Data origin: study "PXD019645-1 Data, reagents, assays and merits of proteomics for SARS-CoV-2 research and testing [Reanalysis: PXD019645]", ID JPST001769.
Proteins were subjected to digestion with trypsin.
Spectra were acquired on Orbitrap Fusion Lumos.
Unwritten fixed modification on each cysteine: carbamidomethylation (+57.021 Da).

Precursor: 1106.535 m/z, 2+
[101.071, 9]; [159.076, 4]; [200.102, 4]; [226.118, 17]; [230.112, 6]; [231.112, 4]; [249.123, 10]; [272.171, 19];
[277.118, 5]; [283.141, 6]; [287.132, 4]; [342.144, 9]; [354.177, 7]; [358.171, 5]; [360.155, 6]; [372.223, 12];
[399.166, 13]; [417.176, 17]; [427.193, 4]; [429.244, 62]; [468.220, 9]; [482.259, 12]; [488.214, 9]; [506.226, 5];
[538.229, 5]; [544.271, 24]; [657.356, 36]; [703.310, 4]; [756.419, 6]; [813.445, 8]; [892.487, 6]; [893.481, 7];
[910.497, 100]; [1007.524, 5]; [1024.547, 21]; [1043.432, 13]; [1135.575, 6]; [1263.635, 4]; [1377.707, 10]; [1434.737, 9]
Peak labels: 101.071 is imm. Q; 159.076 is int. TG; 200.102 is int. AQ; 226.118 is int. PQ; 230.112 is int. TGA; 249.123 is a2; 277.118 is b2; 283.141 is int. GPQ; 287.132 is int. AQS; 354.177 is int. PQQ; 358.171 is int. TGAQ; 360.155 is b3-H2O; 372.223 is y3; 417.176 is b4-H2O; 429.244 is y4; 468.220 is int. PQQN; 482.259 is int. PGVLD; 488.214 is b5-H2O; 506.226 is b5; 544.271 is y5; 657.356 is y6; 756.419 is y7; 813.445 is y8; 892.487 is y9-H2O; 910.497 is y9; 1024.547 is y10; 1043.432 is b11-NH3; 1135.575 is y11-NH3; 1263.635 is y12-NH3; 1377.707 is y13; 1434.737 is y14
Proposed peptide: EFTGAQSGGPQQNPGVLDGPQK
Confidence in the match: 0.99
Alternative assignments: none in contention
Elemental formula: C94H146N28O34 | Share of listed intensity explained: 87% | Bond coverage: 12 of 21 | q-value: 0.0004